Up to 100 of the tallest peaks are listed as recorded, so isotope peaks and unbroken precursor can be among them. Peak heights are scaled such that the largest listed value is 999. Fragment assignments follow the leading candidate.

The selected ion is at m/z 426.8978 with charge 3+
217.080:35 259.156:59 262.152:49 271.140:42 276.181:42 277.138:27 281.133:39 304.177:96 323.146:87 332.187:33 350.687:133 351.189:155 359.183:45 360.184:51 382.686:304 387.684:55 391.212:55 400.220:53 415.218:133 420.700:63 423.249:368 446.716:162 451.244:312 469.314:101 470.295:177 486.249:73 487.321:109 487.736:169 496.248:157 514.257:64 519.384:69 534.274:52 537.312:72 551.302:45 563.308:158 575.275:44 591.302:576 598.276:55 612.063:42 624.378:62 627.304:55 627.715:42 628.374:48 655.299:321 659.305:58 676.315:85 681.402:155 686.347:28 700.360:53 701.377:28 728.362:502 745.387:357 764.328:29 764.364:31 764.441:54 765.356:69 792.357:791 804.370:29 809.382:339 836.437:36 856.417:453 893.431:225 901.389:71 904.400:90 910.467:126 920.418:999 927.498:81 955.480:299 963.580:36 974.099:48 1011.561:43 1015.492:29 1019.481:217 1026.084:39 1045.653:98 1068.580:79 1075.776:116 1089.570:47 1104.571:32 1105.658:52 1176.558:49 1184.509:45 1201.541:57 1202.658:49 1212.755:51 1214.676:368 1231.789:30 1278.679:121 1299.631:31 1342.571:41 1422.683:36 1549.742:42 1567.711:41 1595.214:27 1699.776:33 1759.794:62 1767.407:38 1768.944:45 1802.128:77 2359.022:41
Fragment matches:
* 487.321 = y4
* 624.378 = y5
* 681.402 = y6
* 304.177 = b2
* 451.244 = b3
* 598.276 = b4
* 655.299 = b5
* 792.357 = b6
* 920.418 = b7
* 1019.481 = b8
* 469.314 = y4-H2O
* 470.295 = y4-NH3
* 764.441 = y7-CH4SO
* 591.302 = b5-CH4SO
* 728.362 = b6-CH4SO
* 856.417 = b7-CH4SO
* 955.480 = b8-CH4SO
* 276.181 = a2
* 423.249 = a3
* 627.304 = a5
* 764.364 = a6
* 1278.679 = parent
* 323.146 = internal GHQ
Potential peptides:
- RFFM(+15.99)GHQVLK [0.99]
Formula: C59H91N17O13S
Theoretical neutral mass: 1277.6703 Da
Error: +1.0 ppm
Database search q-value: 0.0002
Neutral mass: 1277.672 Da
Order taken from the database: R1-F2, L9-K10

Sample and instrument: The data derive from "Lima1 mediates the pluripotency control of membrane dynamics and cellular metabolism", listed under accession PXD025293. The sample derives from Mus musculus. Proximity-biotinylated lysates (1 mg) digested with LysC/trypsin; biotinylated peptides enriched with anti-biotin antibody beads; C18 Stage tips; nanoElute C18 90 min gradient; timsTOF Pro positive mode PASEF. Sample conditions: treatment: proximity-dependent biotinylation of Lima1 interactors; extract: anti-biotin antibody enrichment of biotinylated peptides. The proteins were cleaved with trypsin. MS/MS acquired on timsTOF Pro. The software merged each recognised isotope cluster into one peak at charge 1.